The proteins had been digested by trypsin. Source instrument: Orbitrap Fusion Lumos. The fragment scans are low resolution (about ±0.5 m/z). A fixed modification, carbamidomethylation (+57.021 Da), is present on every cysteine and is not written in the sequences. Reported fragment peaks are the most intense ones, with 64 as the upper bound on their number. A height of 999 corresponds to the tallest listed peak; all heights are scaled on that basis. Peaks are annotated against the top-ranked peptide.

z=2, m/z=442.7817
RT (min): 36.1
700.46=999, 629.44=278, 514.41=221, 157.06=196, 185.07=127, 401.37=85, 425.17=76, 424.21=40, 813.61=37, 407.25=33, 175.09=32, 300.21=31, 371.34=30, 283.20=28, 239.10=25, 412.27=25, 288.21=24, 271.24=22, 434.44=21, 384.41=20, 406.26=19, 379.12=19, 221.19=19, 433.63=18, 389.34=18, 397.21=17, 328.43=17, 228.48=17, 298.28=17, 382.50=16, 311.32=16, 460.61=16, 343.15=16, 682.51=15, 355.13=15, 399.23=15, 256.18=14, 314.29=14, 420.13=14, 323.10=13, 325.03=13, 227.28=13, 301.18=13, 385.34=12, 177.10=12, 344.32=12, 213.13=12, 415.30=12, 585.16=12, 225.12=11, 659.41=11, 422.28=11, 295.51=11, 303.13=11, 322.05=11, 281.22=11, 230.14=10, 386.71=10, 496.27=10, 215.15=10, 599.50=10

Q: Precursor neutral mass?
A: The expression (m/z − 1.00728) × 2 evaluates to 883.549 Da.

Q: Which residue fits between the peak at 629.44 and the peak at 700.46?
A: The gap amounts to 71.02; the matching residue is alanine (A) at residue mass 71.04.

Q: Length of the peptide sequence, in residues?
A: Residues: 8.

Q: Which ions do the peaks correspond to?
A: a2 or y1-H2O (157.06); y1 (175.09); b2 (185.07); y2-NH3 (271.24); y2 (288.21); b4 (371.34); y3-NH3 (384.41); y3 (401.37); y7^2 (407.25); y4 (514.41); y5 (629.44); y6 (700.46); y7 (813.61)

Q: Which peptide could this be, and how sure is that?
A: ALADLILR
P(correct): 0.99

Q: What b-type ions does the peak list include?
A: b2 and b4.

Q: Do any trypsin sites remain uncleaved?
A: No site was missed.